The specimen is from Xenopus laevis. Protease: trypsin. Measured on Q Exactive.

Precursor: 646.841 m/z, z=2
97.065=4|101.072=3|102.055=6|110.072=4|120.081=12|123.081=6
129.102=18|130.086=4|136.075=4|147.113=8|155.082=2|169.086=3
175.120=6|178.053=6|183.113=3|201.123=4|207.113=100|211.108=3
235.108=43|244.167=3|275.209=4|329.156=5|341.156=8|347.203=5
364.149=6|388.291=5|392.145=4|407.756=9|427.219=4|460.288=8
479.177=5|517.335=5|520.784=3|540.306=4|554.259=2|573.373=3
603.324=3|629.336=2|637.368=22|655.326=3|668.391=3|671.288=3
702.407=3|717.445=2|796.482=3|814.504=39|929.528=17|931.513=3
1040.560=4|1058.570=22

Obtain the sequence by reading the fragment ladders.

The precursor at m/z 646.841, charge 2+, has a neutral mass of 1291.667 Da.

y series, C-terminal residue first, counted from water plus a proton (19.018):
y1 147.113: +128.095 = K
y2 275.209: +128.096 = K
y3 388.291: +113.082 = L/I
y4 517.335: +129.044 = E
y6 717.445: +200.110 = a gap, perhaps L/I + S, or T + V
y7 814.504: +97.059 = P
y8 929.528: +115.024 = D
y9 1058.570: +129.042 = E
MH+ minus the last y ion: 234.10 = a gap, perhaps A + Y, or F + S, or H + P

b series | from N-terminus | start H+ (1.007):
b2 235.108: +234.101 = a gap, perhaps A + Y, or F + S, or H + P
b3 364.149: +129.041 = E
b4 479.177: +115.028 = D

Reading, N- to C-terminus: {234.101}EDP{200.110}ELKK (unresolved stretches are given as masses). L is written for L/I.

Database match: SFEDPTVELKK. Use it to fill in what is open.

Gap 234.101 -> SF (234.100)
Gap 200.110 -> TV (200.116)
The whole peptide comes to 1291.666 Da, against 1291.667 measured.

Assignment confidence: near certain, 99%
Identified fragments: y(1)+ = 147.11, y(2)+ = 275.21, y(3)+ = 388.29, y(4)+ = 517.34, y(6)+ = 717.45, y(7)+ = 814.50, y(7)++ = 407.76, y(8)+ = 929.53, y(9)+ = 1058.57, y(10)++ = 603.32, b(2)+ = 235.11, b(3)+ = 364.15, b(4)+ = 479.18, y(1)-H2O+ = 129.10, y(1)-NH3+ = 130.09, y(9)-H2O+ = 1040.56, y(9)-H2O++ = 520.78, a(2)+ = 207.11, int(TV-H2O) = 183.11, int(TV) = 201.12, int(FED) = 392.15, int(PTVE) = 427.22, int(PTVEL) = 540.31, imm. E = 102.06, imm. F = 120.08